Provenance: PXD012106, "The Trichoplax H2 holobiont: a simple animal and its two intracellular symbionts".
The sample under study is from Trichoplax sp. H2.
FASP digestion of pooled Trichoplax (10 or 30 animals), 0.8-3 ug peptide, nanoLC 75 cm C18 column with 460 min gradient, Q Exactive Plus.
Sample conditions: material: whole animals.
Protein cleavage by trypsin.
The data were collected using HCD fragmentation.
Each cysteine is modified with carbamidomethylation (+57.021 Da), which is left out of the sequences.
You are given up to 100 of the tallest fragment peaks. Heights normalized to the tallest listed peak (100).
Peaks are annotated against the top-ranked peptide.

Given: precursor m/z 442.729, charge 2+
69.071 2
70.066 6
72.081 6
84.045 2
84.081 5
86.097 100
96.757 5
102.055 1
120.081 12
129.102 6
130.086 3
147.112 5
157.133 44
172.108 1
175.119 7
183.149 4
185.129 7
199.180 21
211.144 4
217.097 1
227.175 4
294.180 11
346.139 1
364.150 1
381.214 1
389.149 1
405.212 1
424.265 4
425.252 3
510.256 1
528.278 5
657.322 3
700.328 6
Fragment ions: 147.11 y1, 294.18 y2, 381.21 y3, 528.28 y4, 700.33 y6, 185.13 b2, 129.10 y1-18, 130.09 y1-17, 157.13 a2, 84.08 imm(K-17), 86.10 imm(L/I), 120.08 imm(F)
Putative peptide: ALGDFSFK
Chance of being right: 0.99
Other candidates: none
Modifications: none; Formula: C42H61N9O12; Monoisotopic mass: 883.4440 Da; Bond coverage: 5 of 7; From protein: protein-serine/threonine phosphatase (TRIADDRAFT_25999, B3RXN7); Position in protein: 185-192; Precursor neutral mass: 883.443 Da; Residues whose order the peaks leave open: A1-L2, G3-D4